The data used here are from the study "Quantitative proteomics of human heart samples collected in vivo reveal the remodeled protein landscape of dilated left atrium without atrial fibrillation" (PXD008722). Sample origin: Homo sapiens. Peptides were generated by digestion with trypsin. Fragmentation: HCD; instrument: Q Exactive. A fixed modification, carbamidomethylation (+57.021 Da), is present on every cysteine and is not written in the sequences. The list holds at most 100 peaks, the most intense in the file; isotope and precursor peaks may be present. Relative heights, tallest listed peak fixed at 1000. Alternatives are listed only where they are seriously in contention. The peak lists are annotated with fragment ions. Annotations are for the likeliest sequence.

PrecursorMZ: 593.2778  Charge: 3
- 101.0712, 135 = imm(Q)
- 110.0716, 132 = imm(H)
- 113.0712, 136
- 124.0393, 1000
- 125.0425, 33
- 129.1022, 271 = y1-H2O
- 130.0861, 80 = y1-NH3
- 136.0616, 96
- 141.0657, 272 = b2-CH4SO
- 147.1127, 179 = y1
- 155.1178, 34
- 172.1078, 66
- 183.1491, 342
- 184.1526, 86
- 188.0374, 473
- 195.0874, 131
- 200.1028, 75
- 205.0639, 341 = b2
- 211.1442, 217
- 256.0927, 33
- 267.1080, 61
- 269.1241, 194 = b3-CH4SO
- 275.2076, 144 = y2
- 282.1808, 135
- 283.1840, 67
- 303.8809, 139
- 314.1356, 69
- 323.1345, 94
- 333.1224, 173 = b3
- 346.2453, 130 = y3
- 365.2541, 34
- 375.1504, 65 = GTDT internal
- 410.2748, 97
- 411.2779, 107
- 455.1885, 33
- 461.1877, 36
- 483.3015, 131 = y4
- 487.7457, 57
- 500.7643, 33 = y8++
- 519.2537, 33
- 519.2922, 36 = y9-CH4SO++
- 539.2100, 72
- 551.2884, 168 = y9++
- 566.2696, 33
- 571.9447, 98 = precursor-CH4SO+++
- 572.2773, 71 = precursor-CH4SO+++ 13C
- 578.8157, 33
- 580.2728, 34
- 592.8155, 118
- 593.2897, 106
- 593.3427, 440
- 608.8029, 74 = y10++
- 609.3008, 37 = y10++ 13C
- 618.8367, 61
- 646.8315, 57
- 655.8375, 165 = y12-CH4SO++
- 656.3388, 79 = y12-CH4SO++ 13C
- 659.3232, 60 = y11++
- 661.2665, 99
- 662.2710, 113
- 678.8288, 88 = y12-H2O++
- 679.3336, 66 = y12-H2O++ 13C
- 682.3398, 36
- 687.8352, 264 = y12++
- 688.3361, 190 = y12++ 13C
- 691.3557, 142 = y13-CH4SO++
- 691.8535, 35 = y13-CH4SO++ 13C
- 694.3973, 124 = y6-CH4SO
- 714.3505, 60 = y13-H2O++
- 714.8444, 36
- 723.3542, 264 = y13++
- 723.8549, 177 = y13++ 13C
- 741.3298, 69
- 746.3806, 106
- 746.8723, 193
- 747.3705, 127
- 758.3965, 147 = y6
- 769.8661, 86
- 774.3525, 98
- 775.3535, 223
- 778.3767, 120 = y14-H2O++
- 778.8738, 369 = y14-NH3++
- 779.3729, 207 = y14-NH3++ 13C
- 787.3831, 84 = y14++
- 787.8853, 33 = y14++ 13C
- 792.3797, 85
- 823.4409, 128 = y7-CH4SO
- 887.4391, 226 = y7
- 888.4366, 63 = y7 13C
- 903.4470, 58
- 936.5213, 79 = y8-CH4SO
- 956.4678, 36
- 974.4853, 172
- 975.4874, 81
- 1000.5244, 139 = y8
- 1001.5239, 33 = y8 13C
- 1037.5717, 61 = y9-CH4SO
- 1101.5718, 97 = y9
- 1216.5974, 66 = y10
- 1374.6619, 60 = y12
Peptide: GM(ox)QAGTDTLEM(ox)QHAKK - 0.99
Mods: oxidation on M2 and oxidation on M11 | Elemental formula: C71H120N22O27S2 | Calculated monoisotopic mass: 1776.8135 Da | Cleavages seen: 13 of 15 | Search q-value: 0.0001 | Protein match: Nebulette (NEBL, O76041) | Precursor neutral mass: 1776.812 Da